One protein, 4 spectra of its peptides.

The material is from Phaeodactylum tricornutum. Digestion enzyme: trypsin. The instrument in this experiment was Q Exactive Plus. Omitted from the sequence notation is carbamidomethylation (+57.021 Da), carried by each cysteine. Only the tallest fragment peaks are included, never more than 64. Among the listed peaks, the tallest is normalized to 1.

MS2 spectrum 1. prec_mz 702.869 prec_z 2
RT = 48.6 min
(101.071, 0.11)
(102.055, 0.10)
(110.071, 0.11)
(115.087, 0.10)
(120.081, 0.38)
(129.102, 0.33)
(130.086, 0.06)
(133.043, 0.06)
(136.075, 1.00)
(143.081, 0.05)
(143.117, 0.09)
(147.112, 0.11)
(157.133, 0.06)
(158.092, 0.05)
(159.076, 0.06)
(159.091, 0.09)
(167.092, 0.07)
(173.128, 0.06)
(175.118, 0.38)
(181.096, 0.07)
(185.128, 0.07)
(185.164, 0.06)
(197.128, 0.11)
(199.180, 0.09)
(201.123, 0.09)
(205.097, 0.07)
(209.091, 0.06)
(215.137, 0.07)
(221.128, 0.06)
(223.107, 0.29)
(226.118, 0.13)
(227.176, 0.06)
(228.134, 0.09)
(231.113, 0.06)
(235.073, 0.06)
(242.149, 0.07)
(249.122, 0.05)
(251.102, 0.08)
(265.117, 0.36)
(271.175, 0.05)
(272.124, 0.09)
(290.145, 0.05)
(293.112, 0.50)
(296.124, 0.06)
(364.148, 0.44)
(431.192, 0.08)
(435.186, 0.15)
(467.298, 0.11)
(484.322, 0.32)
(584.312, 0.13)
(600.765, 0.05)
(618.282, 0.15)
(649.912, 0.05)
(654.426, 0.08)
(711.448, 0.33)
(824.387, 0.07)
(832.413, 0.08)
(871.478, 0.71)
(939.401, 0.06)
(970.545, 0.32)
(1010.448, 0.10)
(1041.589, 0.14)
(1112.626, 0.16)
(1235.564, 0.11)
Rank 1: YEAAVCGGIPVIR
Certainty: almost certain
Also possible: none
Peak labels:
immonium Y: 136.08
y8: 871.48
b2: 293.11
b3: 364.15
y1: 175.12
a2: 265.12
y7: 711.45
y4: 484.32
y9: 970.55
y11: 1112.63
b4: 435.19
y10: 1041.59
internal PV: 197.13
y4-NH3: 467.30
internal AA-CO: 115.09
immonium E: 102.06
internal GGI: 228.13
internal EAA: 272.12
y6: 654.43
internal AAV: 242.15
immonium C(cam): 133.04
y2-NH3: 271.18
internal AA: 143.08
y1-NH3: 158.09

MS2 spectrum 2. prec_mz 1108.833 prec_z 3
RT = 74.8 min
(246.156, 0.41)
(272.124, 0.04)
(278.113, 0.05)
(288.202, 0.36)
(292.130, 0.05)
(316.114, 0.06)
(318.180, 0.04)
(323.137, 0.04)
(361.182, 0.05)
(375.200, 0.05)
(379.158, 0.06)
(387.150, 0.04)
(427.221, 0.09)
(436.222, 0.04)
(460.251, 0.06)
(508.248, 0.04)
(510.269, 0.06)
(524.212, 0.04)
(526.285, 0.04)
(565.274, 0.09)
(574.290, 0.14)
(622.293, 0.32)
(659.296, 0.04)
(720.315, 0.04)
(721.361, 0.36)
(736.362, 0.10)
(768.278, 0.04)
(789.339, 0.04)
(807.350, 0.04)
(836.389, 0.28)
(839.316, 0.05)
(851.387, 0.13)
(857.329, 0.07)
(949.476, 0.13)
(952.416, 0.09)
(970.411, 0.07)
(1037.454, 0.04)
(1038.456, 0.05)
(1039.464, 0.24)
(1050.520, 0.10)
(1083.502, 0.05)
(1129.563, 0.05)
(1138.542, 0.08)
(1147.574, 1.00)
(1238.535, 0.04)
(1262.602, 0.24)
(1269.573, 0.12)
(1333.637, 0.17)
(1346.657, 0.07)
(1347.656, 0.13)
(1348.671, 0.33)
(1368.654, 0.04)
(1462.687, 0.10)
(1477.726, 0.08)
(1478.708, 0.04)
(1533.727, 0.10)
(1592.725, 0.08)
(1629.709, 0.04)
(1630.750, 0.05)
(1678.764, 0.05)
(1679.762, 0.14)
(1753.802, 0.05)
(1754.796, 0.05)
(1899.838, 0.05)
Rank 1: GGYTYDEALSQASDLGYAEADPTLDVGGFDAR
Certainty: almost certain
Also possible: none
Peak labels:
y11: 1147.57
y2: 246.16
y7: 721.36
y6: 622.29
y8: 836.39
y12: 1262.60
y13: 1333.64
y11^2: 574.29
y16-NH3: 1679.76
y9: 949.48
y15: 1533.73
y14: 1462.69
y10: 1050.52
y5: 565.27
internal DPTL: 427.22
b9: 970.41
b8: 857.33
b4: 379.16
internal DEA: 316.11
y17 isotope: 1754.80
y11-H2O: 1129.56
y3: 361.18
b8-H2O: 839.32
b3: 278.11
y16-H2O: 1678.76
y17: 1753.80
internal GYA: 292.13
b5-H2O: 524.21
internal AEA: 272.12
internal AEAD: 387.15
y4: 508.25
internal PTLDV: 526.29
b7-H2O: 768.28
b12-H2O: 1238.54

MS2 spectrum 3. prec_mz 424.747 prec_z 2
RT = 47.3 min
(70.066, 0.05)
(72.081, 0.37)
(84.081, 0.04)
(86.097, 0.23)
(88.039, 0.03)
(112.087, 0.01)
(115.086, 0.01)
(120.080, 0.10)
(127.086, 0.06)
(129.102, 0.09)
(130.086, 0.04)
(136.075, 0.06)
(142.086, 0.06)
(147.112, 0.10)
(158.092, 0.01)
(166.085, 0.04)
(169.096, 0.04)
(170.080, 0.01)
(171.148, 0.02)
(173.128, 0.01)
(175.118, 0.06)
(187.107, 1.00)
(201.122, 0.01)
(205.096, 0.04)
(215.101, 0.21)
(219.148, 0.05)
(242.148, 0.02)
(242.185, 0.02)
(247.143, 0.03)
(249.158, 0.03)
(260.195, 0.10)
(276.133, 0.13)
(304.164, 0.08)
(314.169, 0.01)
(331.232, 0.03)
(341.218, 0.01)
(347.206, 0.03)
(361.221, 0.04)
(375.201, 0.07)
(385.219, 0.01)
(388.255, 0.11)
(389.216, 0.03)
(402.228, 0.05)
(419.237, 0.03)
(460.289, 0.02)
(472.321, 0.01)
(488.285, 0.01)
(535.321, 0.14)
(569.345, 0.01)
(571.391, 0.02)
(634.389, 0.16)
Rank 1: DVVFGALK
Certainty: almost certain
Also possible: none
Peak labels:
a2: 187.11
immonium V: 72.08
immonium L/I: 86.10
b2: 215.10
y6: 634.39
y5: 535.32
internal FGA: 276.13
y4: 388.26
y2: 260.20
immonium F: 120.08
y1: 147.11
y1-H2O: 129.10
internal VFG: 304.16
internal VFGA: 375.20
internal VF-CO: 219.15
internal FG: 205.10
y1-NH3: 130.09
immonium K-NH3: 84.08
internal FGAL: 389.22
a1: 88.04
y3: 331.23
internal VF: 247.14
y2-H2O: 242.19
internal GAL: 242.15
b3: 314.17

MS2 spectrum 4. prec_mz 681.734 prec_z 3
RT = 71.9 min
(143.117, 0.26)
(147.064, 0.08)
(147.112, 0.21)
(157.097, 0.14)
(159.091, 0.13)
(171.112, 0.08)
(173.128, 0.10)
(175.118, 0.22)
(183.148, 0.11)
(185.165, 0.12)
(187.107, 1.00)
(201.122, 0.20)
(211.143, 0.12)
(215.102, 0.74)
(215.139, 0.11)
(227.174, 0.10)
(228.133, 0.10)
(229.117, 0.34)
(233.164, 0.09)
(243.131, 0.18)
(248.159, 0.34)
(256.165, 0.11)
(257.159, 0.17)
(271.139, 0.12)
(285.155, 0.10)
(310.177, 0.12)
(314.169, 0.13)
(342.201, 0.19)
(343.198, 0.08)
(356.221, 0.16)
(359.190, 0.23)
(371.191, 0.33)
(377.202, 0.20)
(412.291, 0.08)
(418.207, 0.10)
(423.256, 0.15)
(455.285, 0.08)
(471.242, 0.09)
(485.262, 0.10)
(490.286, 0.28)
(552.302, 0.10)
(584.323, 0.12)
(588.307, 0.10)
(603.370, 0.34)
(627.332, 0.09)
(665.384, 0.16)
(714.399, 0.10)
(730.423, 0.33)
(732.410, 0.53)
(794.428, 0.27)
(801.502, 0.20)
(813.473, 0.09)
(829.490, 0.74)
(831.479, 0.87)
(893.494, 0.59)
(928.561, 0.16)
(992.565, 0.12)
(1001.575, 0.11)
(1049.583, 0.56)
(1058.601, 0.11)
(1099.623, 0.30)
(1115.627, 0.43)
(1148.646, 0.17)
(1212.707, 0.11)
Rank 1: KIGIFGGGVVGGGIVEILETK
Certainty: almost certain
Also possible: none
Peak labels:
y7: 831.48
b9: 829.49
y6: 732.41
y11: 1115.63
y2: 248.16
y5: 603.37
b8: 730.42
b13: 1099.62
y4: 490.29
y3-H2O: 359.19
y1: 147.11
y3: 377.20
internal IVE: 342.20
b10: 928.56
internal GGGV: 271.14
b14: 1212.71
y9: 1001.58
internal GVV: 256.17
y10: 1058.60
internal GGGI: 285.16
y15^2: 714.40
internal GGI: 228.13
internal EILE: 485.26
y7-H2O: 813.47
internal IVEI: 455.29
b4: 412.29

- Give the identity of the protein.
  Homoserine dehydrogenase (PTTT1_LOCUS54765, A0A8J9TFZ9).

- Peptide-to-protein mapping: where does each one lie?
  KIGIFGGGVVGGGIVEILETK (19-39), DVVFGALK (104-111), YEAAVCGGIPVIR (150-162), GGYTYDEALSQASDLGYAEADPTLDVGGFDAR (194-225).

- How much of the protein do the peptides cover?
  74 out of 432 residues (17%).